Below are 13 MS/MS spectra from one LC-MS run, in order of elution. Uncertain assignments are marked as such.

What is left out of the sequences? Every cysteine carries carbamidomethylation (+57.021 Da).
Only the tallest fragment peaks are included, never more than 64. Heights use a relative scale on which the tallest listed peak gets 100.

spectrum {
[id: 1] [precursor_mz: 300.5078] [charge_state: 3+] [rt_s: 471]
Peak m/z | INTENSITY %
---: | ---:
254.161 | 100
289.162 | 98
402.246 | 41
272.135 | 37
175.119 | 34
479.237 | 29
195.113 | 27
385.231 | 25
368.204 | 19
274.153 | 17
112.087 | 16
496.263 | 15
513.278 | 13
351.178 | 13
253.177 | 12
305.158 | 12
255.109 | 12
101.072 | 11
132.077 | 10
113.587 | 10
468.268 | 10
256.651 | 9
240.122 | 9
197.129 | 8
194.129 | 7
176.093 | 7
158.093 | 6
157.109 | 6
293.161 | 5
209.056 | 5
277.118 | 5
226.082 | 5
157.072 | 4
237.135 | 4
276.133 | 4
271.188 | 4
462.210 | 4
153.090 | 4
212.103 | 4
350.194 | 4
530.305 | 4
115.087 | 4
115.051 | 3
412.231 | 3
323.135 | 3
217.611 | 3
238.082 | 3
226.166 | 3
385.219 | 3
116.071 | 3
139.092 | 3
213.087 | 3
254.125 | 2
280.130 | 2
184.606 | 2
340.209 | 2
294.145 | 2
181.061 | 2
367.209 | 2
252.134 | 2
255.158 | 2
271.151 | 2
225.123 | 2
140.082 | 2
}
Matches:
1. RPNQLNR picked at isotope +2	confident, 98%
Fragment assignments:
ion	m/z
imm. Q	101.07
imm. R-NH3	112.09
y1-H2O	157.11
y1-NH3	158.09
y1	175.12
b3-NH3²⁺	176.09
b3²⁺	184.61
int(PN)	212.10
a2	226.17
b2-NH3	237.14
b4-NH3²⁺	240.12
b2	254.16
y2-H2O	271.15
y2-NH3	272.14
y2	289.16
a3	340.21
b3-H2O	350.19
b3-NH3	351.18
b3	368.20
y3-NH3	385.22
y3	402.25
a4	468.27
b4-NH3	479.24
b4	496.26
y4-NH3	513.28
y4	530.31

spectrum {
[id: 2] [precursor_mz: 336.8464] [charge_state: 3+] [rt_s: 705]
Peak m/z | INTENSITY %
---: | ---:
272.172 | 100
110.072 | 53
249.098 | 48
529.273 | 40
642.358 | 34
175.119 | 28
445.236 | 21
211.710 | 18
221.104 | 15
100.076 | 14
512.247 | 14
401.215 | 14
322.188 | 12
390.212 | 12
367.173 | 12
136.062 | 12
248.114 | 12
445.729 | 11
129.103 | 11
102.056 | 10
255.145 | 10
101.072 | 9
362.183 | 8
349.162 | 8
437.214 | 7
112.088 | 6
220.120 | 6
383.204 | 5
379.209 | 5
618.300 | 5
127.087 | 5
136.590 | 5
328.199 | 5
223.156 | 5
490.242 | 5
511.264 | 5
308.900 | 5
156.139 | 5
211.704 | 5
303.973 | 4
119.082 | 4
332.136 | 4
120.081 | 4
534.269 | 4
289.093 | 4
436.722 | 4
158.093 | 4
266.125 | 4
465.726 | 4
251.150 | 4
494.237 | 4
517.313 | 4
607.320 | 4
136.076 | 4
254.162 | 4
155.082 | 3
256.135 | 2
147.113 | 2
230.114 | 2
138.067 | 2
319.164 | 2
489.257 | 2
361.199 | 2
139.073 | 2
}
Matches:
1. TQHIQQ[Deamidated]PR	confident, 99%
Fragment assignments:
ion	m/z
imm. Q	101.07
imm. H	110.07
imm. R-NH3	112.09
y2²⁺	136.59
y1-NH3	158.09
y1	175.12
int(HI-CO)	223.16
b2	230.11
int(HI)	251.15
y2-H2O	254.16
y2-NH3	255.15
int(QH)	266.13
y2	272.17
b3-H2O	349.16
b3	367.17
int(QHI)	379.21
y3-H2O	383.20
y6²⁺	390.21
y3	401.22
y7-NH3²⁺	445.73
y4-H2O	511.26
y4-NH3	512.25
y4	529.27
y5	642.36

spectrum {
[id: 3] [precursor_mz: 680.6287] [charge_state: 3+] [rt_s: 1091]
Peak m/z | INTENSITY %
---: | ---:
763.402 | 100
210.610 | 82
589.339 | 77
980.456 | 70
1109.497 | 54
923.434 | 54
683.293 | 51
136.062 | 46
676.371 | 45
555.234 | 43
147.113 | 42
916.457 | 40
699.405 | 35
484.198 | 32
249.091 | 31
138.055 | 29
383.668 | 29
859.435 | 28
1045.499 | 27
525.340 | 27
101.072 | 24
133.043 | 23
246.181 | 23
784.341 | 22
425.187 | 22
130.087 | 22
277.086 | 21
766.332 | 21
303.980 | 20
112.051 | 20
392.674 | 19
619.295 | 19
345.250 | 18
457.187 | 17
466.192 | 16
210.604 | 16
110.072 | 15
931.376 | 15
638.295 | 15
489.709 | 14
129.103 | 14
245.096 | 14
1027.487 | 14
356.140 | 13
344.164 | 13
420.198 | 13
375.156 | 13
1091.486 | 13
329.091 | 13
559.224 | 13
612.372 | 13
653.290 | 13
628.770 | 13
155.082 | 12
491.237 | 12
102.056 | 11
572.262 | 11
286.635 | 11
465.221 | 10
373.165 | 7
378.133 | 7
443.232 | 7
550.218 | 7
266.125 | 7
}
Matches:
1. AM[Dioxidation]HQAQTMEGCSSPM[Oxidation]VVK	possible, 40%
2. AMHQAQTM[Dioxidation]EGCSSPM[Oxidation]VVK	possible, 40%
3. AM[Dioxidation]HQAQTMEGCSSP[Oxidation]MVVK	unlikely, 5%
4. something unlisted	unlikely, 15%
Fragment assignments, taking the likeliest candidate:
ion	m/z
imm. Q	101.07
imm. E	102.06
imm. H	110.07
y1-H2O	129.10
y1-NH3	130.09
imm. C(cam)	133.04
y1	147.11
y2	246.18
int(PM[Oxidation]V)	344.16
y3	345.25
int(PM[Oxidation]VV)	443.23
b8-H2O²⁺	457.19
int(HQAQ)	465.22
b8²⁺	466.19
y5-CH4SO	525.34
b10-H2O²⁺	550.22
b10²⁺	559.22
y5	589.34
y6-CH4SO	612.37
y6	676.37
y7-CH4SO	699.41
y7	763.40
y8-CH4SO	859.44
y9-CH4SO	916.46
y8	923.43
b8	931.38
y9	980.46
y10-CH4SO	1045.50
y10-H2O	1091.49
y10	1109.50

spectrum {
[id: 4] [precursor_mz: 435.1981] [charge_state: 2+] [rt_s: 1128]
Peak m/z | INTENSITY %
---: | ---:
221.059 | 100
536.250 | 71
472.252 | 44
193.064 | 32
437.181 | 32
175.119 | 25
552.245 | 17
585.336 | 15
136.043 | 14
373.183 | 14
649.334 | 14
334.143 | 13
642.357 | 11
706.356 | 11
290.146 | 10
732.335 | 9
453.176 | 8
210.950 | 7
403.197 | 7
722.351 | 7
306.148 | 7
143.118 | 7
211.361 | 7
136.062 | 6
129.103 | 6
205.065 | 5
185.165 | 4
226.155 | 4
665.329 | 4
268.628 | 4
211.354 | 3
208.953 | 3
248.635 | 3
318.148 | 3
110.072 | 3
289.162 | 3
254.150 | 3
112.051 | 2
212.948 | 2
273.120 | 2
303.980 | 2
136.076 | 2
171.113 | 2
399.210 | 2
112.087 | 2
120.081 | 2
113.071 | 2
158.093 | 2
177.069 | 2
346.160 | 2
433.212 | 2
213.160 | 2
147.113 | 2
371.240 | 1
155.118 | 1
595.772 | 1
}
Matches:
1. M[Dioxidation]GLVM[Oxidation]DR	probable, 90%
Fragment assignments:
ion	m/z
imm. R-NH3	112.09
a1	136.04
int(GL-CO)	143.12
y1-NH3	158.09
int(GL)	171.11
y1	175.12
int(LV-CO)	185.17
a2	193.06
int(LV)	213.16
b2	221.06
y4²⁺	268.63
y2-NH3	273.12
y2	290.15
a3	306.15
b3	334.14
y3-CH4SO	373.18
precursor-CH4SO²⁺	403.20
b4	433.21
y3	437.18
y4-CH4SO	472.25
y4	536.25
y5-CH4SO	585.34
y6-CH4SO	642.36
y5	649.33
y6	706.36

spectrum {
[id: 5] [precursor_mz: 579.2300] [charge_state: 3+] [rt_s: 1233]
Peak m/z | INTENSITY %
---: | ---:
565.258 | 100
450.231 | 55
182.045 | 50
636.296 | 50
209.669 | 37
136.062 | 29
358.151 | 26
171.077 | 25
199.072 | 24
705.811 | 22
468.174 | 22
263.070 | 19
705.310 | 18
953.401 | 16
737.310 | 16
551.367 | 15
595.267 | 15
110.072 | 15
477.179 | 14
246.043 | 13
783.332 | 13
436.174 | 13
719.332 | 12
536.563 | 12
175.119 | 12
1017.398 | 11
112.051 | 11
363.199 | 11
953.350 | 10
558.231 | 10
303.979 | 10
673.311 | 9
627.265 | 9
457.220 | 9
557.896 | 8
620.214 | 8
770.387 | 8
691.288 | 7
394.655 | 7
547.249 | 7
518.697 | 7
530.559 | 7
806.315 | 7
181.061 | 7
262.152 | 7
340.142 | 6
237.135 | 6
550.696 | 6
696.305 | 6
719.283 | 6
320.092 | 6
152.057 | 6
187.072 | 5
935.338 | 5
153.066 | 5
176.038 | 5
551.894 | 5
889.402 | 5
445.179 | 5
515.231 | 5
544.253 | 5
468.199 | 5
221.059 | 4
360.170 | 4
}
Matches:
1. DM[Oxidation]GYHVSMM[Dioxidation]ADSTSR	possible, 50%
2. DM[Oxidation]GYHVSM[Dioxidation]MADSTSR	possible, 40%
Fragment assignments, taking the likeliest candidate:
ion	m/z
imm. H	110.07
y1	175.12
b2-CH4SO	199.07
y2	262.15
b2	263.07
b3	320.09
int(GYH)	358.15
y3	363.20
b7-H2O²⁺	394.66
y4	450.23
int(GYHV)	457.22
y5-H2O	547.25
b9²⁺	550.70
precursor-CH4SO³⁺	557.90
precursor-CH4SO³⁺ iso1	558.23
y5	565.26
b5	620.21
y11²⁺	627.27
y6	636.30
a6	691.29
b6	719.28
y13²⁺	737.31
b7	806.32
y9	1017.40

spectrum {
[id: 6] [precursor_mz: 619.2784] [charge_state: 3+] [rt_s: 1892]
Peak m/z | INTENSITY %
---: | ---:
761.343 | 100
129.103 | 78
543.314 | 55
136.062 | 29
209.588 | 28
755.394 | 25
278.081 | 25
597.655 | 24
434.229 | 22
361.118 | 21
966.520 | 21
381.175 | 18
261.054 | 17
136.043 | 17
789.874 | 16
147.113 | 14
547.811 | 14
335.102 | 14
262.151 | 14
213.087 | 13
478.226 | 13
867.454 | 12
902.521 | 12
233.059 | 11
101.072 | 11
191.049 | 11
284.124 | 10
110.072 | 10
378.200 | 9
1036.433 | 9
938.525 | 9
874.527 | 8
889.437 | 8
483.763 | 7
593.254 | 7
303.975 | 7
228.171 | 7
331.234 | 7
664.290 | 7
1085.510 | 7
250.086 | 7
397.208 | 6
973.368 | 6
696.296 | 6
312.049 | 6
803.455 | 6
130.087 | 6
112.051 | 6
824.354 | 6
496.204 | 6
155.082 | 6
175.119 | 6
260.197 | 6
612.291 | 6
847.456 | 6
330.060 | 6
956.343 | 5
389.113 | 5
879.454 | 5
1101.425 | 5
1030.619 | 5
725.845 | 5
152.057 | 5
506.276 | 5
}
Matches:
1. M[Dioxidation]NGALDHSDQPDPDAIK	probable, 85%
2. something unlisted	unlikely, 15%
Fragment assignments:
ion	m/z
imm. Q	101.07
imm. H	110.07
y1-H2O	129.10
y1-NH3	130.09
a1	136.04
y1	147.11
a2	250.09
y2	260.20
b2-NH3	261.05
b2	278.08
int(PDA)	284.12
y3	331.23
b3	335.10
y7²⁺	378.20
b4-NH3	389.11
int(PDAI)	397.21
int(PDPDA)	496.20
y5	543.31
y13²⁺	725.85
y7	755.39
y15²⁺	789.87
b9-NH3	956.34
b9	973.37
y10	1085.51
b10	1101.43

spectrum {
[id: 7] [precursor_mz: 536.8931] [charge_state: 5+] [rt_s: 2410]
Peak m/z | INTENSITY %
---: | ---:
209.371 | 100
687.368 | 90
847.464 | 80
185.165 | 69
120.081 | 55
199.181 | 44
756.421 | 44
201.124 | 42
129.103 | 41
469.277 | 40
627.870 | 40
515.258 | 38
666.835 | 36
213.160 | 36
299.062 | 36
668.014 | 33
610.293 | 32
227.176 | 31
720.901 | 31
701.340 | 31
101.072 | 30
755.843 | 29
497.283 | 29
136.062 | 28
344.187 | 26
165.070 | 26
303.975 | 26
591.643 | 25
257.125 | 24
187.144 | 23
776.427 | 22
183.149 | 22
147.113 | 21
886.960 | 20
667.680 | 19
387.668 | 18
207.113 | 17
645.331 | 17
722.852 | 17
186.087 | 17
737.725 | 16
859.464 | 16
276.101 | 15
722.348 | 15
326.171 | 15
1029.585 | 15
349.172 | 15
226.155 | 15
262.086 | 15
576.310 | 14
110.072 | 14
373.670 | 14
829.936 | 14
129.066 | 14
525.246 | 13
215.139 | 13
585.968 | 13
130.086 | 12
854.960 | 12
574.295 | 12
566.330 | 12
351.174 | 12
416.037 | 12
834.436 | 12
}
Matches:
1. VIAGQPLDINM[Oxidation]AGEPKPYRPKPGSK picked at isotope +1	probable, 90%
Fragment assignments:
ion	m/z
imm. Q	101.07
y1-H2O	129.10
y1-NH3	130.09
y1	147.11
a2	185.17
b2	213.16
int(AGQ)	257.13
int(M[Oxidation]AG)	276.10
int(PLD)	326.17
b5	469.28
b6	566.33
y16³⁺	591.64
y11²⁺	627.87
y18³⁺	667.68
y18³⁺ iso1	668.01
y13²⁺	720.90
y20³⁺	737.73
y14²⁺	756.42
b8-H2O	776.43
y15²⁺	829.94
y16-CH4SO²⁺	854.96
y16²⁺	886.96
y9	1029.59

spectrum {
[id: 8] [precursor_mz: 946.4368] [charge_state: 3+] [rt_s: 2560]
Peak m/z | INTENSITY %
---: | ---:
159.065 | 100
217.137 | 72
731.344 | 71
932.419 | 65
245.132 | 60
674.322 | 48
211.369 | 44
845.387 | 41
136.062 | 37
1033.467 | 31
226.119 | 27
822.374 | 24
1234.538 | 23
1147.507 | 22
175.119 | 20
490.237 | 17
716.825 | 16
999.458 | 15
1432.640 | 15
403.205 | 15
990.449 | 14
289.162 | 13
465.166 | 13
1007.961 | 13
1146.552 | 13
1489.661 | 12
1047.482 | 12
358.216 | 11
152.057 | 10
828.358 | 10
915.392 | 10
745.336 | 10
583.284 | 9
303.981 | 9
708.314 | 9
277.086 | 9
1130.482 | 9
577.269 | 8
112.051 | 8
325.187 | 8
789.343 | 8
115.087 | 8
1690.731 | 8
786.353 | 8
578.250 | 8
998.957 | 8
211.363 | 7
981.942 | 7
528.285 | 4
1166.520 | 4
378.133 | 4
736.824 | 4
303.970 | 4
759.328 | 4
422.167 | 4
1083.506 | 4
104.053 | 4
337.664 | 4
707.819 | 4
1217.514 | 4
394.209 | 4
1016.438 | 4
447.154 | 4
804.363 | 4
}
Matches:
1. MIISTM[Oxidation]EPQVSNGPTSNTSNGPSSNNR picked at isotope +1	confident, 99%
Fragment assignments:
ion	m/z
imm. M	104.05
y1	175.12
a2	217.14
int(PQ)	226.12
b2	245.13
int(M[Oxidation]E)	277.09
y2	289.16
int(PQV)	325.19
y6²⁺	337.66
b3	358.22
int(TM[Oxidation]E)	378.13
y3	403.21
int(STM[Oxidation]E)	465.17
y4	490.24
b5-H2O	528.29
y5	577.27
int(PQVSNG)	583.28
y6	674.32
y14-H2O²⁺	707.82
y14-NH3²⁺	708.31
y14²⁺	716.83
y7	731.34
y15-NH3²⁺	736.82
y15²⁺	745.34
b7-H2O	804.36
b7	822.37
y8-NH3	828.36
y8	845.39
y9-NH3	915.39
y9	932.42
y20-H2O²⁺	998.96
y20-NH3²⁺	999.46
y20²⁺	1007.96
y10-NH3	1016.44
y10	1033.47
b9	1047.48
y11-NH3	1130.48
b10	1146.55
y11	1147.51
y12-NH3	1217.51
y12	1234.54
y14	1432.64
y15	1489.66
y17	1690.73

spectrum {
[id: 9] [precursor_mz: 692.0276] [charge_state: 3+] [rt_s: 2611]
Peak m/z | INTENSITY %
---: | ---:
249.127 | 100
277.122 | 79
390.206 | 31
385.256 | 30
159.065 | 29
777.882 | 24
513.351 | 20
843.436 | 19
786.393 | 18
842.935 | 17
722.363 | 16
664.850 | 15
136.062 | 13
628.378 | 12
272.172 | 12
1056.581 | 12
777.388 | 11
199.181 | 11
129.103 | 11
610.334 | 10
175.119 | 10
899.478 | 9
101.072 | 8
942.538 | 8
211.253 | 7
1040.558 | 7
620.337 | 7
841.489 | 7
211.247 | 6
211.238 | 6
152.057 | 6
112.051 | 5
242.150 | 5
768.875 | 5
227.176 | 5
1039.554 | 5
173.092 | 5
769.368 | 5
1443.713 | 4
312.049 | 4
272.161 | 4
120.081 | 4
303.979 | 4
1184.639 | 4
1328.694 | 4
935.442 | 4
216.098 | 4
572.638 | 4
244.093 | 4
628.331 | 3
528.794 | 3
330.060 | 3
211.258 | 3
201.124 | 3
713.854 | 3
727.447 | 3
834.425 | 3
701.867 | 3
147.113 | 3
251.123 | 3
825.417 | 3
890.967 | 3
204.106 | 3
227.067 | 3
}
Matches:
1. M[Dioxidation]ILIQDGSQNTNVDKPLR	probable, 85%
2. something unlisted	unlikely, 15%
Fragment assignments:
ion	m/z
imm. Q	101.07
y1	175.12
int(IL-CO)	199.18
int(SQ)	216.10
int(IL)	227.18
int(IQ)	242.15
int(QD)	244.09
a2	249.13
b2	277.12
y3	385.26
b3	390.21
y4	513.35
y9²⁺	528.79
y5	628.38
y12²⁺	664.85
y13-NH3²⁺	713.85
y13²⁺	722.36
y6	727.45
y14-H2O²⁺	777.39
y14-NH3²⁺	777.88
y14²⁺	786.39
y15-NH3²⁺	834.43
y7	841.49
y15²⁺	842.94
y15²⁺ iso1	843.44
y16-NH3²⁺	890.97
y16²⁺	899.48
y8	942.54
y9-NH3	1039.55
y9	1056.58
y10	1184.64
y12	1328.69
y13	1443.71

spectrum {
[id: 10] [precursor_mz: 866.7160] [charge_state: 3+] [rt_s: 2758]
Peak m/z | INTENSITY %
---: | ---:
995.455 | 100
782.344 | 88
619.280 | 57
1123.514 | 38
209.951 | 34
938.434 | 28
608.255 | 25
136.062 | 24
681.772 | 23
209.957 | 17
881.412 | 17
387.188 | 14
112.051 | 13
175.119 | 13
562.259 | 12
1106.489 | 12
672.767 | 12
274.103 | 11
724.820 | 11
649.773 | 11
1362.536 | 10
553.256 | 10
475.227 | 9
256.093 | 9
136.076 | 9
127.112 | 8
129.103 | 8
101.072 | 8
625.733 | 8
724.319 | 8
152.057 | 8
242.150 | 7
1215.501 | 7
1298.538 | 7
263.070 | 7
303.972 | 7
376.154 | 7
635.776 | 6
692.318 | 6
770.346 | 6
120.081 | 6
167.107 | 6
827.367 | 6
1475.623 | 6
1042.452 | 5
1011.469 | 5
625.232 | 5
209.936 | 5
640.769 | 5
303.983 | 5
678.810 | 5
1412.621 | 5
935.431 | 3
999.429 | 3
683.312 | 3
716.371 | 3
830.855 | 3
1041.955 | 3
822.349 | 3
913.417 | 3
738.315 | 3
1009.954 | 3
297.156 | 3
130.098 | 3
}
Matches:
1. LDMM[Dioxidation]PHLETDM[Oxidation]IQGGVYGSGGGER	possible, 50%
2. LDM[Dioxidation]MPHLETDM[Oxidation]IQGGVYGSGGGER	unlikely, 35%
3. something unlisted	unlikely, 15%
Fragment assignments, taking the likeliest candidate:
ion	m/z
imm. Q	101.07
imm. Y	136.08
y1	175.12
int(IQ)	242.15
int(DM[Oxidation])	263.07
int(DM[Oxidation]I)	376.15
y5	475.23
y12-H2O²⁺	553.26
y6	562.26
b10²⁺	608.26
y7	619.28
b11-H2O²⁺	672.77
b11²⁺	681.77
y14-H2O²⁺	683.31
y14²⁺	692.32
b12²⁺	738.32
y8	782.34
b14-NH3²⁺	822.35
b14²⁺	830.86
y9	881.41
y10	938.43
y11	995.46
b8	999.43
y12-NH3	1106.49
y12	1123.51
b10	1215.50
b11-CH4SO	1298.54
b11	1362.54
b12	1475.62

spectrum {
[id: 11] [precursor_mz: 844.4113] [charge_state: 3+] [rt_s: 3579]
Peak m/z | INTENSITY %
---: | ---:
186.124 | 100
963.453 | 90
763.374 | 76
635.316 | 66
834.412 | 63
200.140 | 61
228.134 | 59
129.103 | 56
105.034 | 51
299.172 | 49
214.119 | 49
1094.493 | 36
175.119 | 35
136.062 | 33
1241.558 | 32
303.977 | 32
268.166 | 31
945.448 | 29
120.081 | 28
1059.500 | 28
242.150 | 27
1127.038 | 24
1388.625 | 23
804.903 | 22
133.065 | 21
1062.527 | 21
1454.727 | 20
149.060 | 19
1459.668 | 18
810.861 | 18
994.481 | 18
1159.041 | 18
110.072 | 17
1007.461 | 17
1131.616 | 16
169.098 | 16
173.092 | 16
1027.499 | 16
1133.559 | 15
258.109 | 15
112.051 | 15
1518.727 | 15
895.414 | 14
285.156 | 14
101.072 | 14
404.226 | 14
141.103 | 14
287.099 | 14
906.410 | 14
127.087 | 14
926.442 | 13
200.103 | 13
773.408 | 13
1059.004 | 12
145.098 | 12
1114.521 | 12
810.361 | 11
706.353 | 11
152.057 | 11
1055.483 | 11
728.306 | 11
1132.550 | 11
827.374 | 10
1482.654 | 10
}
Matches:
1. ATLQEVVGLHSDM[Oxidation]AVEAGAPYAER picked at isotope +1	likely, 65%
2. ATLQ[Deamidated]EVVGLHSDM[Oxidation]AVEAGAPYAER	unlikely, 20%
Fragment assignments, taking the likeliest candidate:
ion	m/z
imm. Q	101.07
imm. H	110.07
a2	145.10
b2	173.09
y1	175.12
int(AGA)	200.10
int(EAG)	258.11
b3-H2O	268.17
y5	635.32
y6	706.35
y7	763.37
y15²⁺	810.36
y15²⁺ iso1	810.86
y8	834.41
y17²⁺	895.41
y9-H2O	945.45
y9	963.45
y19²⁺	994.48
y20²⁺	1059.00
y20²⁺ iso1	1059.50
y10	1062.53
y21-NH3²⁺	1114.52
y11	1133.56
y14	1482.65

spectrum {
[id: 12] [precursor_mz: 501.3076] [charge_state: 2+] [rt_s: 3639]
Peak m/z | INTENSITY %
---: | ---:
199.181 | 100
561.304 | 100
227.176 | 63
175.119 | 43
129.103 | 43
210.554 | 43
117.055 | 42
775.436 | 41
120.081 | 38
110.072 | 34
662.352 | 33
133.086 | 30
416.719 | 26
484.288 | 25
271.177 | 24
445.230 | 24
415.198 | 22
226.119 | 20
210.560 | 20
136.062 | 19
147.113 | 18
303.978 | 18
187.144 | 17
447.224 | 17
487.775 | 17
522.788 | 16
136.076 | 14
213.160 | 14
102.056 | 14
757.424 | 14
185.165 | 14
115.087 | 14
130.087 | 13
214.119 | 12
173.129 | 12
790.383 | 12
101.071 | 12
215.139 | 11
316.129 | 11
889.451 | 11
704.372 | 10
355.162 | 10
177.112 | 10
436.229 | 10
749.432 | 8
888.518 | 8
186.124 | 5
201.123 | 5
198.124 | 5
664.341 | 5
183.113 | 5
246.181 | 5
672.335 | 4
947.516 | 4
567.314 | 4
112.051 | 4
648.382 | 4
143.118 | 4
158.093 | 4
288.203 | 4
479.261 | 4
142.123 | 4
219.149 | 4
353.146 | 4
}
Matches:
1. LLLTPW[Dioxidation]VK	probable, 90%
Fragment assignments:
ion	m/z
y1-H2O	129.10
y1-NH3	130.09
y1	147.11
a2	199.18
b2	227.18
y2	246.18
int(PW[Dioxidation]V)	415.20
y3-NH3	447.22
y4	561.30
y5	662.35
y6-H2O	757.42
y6	775.44
y7	888.52

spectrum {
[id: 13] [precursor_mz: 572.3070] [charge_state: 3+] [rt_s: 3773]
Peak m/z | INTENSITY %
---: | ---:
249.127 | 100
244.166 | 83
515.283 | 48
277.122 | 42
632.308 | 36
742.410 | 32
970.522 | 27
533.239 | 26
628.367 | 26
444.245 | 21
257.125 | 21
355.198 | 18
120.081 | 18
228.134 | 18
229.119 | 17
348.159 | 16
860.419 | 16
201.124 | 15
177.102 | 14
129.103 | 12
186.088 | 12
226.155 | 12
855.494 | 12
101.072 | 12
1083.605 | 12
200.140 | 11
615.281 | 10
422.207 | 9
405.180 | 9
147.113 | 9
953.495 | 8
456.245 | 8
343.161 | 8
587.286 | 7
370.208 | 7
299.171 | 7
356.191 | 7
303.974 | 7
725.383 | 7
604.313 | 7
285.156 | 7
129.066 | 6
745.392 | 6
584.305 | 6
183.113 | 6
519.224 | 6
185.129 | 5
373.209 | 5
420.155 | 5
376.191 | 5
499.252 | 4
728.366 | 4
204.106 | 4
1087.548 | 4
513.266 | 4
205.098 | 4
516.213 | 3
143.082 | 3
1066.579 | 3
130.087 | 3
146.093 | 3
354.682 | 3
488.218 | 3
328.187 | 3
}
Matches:
1. M[Dioxidation]IAGQVLDINLAAEPK	probable, 85%
2. something unlisted	unlikely, 15%
Fragment assignments:
ion	m/z
imm. Q	101.07
int(AG)	129.07
y1-H2O	129.10
y1-NH3	130.09
int(AA)	143.08
y1	147.11
int(IA)	185.13
int(GQ)	186.09
int(QV-CO)	200.14
int(LD-CO)	201.12
y2-H2O	226.16
int(QV)	228.13
int(LD)	229.12
y2	244.17
a2	249.13
int(AGQ)	257.13
b2	277.12
int(GQV)	285.16
int(NLA)	299.17
int(VLD)	328.19
int(DIN)	343.16
b3	348.16
y3-H2O	355.20
int(AGQV)	356.19
int(IAGQ)	370.21
y3	373.21
b4	405.18
y4	444.25
int(QVLD)	456.25
y5	515.28
b5-NH3	516.21
b5	533.24
a6	604.31
b6-NH3	615.28
y6	628.37
b6	632.31
y7-NH3	725.38
b7-NH3	728.37
y7	742.41
b7	745.39
y8	855.49
b8	860.42
y9-NH3	953.50
y9	970.52
y10-NH3	1066.58
y10	1083.61
b10	1087.55

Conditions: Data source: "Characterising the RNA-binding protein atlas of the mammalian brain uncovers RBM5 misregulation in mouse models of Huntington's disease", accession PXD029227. Sample organism: Mus musculus. The study develops brain-pCLAP, a UV cross-linking and oligo(dT) pull-down workflow that identifies RNA-binding proteins and their RNA-binding regions in mouse brain. In these runs, one hemisphere of each wild-type mouse brain was UV cross-linked and the other was left un-cross-linked as background control. Four mice were used. Sample conditions: material: brain hemisphere dissociated cells; genotype: wild type (R6/2 littermate); treatment: UV cross-linked (254 nm); extract: oligo(dT) pull-down of RNA-bound peptides; method: Q Exactive HF, C18 nanoLC, DDA. The digest was prepared with trypsin. These are HCD spectra.